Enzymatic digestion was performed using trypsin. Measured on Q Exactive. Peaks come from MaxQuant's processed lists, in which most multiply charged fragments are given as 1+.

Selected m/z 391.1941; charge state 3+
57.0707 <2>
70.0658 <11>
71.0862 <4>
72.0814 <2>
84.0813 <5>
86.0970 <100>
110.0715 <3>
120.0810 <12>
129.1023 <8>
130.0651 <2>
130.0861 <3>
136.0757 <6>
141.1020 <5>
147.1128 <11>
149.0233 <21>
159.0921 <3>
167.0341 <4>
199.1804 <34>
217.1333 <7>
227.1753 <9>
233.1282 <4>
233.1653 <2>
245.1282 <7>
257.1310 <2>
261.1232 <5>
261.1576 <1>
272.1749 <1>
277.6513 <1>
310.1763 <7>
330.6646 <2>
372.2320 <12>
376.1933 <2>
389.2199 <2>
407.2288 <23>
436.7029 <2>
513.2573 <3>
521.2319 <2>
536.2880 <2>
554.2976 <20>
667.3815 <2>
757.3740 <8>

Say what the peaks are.
70.0658: Imm-P
86.0970: Imm-L/I
110.0715: Imm-H
120.0810: Imm-F
159.0921: Imm-W
245.1282: y2-NH3
257.1310: y4(2+)
272.1749: a2
330.6646: y5(2+)
376.1933: y3
436.7029: y7(2+)
513.2573: y4
521.2319: y8-NH3(2+)
757.3740: y6

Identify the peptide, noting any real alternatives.
LWDPFHNSR (confidence 0.98)